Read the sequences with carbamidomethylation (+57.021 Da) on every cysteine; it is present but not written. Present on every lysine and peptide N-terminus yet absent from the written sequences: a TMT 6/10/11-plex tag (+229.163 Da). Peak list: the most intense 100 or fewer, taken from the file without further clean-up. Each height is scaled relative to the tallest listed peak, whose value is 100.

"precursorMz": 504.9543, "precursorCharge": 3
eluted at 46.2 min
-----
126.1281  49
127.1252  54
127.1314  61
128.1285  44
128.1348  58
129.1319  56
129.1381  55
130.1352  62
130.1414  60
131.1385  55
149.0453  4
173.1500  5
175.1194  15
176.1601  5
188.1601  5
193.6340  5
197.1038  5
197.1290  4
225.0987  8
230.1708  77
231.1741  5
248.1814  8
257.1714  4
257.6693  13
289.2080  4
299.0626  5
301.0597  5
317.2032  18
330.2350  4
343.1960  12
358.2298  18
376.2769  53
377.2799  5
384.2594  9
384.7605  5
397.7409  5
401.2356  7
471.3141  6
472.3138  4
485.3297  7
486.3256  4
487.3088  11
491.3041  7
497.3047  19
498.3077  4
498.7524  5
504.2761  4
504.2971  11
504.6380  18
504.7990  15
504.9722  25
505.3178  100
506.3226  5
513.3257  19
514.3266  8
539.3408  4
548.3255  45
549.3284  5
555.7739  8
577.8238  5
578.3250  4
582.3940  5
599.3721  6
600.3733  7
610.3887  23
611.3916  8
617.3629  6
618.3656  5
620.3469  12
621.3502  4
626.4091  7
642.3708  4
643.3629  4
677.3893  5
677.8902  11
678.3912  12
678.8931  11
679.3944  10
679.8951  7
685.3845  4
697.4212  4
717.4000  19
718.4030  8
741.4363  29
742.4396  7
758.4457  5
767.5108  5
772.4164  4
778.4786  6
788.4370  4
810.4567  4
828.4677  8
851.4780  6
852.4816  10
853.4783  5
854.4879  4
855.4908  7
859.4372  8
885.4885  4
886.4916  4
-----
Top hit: SPVLDSHGDK
Match probability: 0.99
Alternatives: none
Chemical formula: C60[13C]8H111N15[15N]2O21
Precursor error: +4.0 ppm
Matched intensity: 58%
From protein: Protein prune homolog 2 (Prune2, Q52KR3)
Precursor neutral mass: 1511.841 Da
Labelled peaks:
126.1281  reporter ion
127.1252  reporter ion
127.1314  reporter ion
128.1285  reporter ion
128.1348  reporter ion
129.1319  reporter ion
129.1381  reporter ion
130.1352  reporter ion
130.1414  reporter ion
131.1385  reporter ion
230.1708  whole tag
231.1741  whole tag M+1
289.2080  a1
317.2032  b1
343.1960  y4++
376.2769  y1
377.2799  y1 M+1
485.3297  a3
491.3041  y2
513.3257  b3
514.3266  b3 M+1
548.3255  y3
549.3284  y3 M+1
626.4091  b4
685.3845  y4
741.4363  b5
742.4396  b5 M+1
772.4164  y5
810.4567  b6-H2O
828.4677  b6
Looks chimeric with: QRLPAPDEK (3+, m/z 504.64): y2 505.3178, y3 620.3469, y4 717.4000, y5 788.4370, y6 885.4885

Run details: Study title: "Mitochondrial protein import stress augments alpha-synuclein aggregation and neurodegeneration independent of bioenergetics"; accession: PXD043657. The material is from Mus musculus. Sample conditions: material: spinal cord, Triton X-100 insoluble fraction; extract: 0.5% Triton X-100 insoluble fraction. The enzyme used for digestion was trypsin. The spectra were recorded on Orbitrap Fusion Lumos.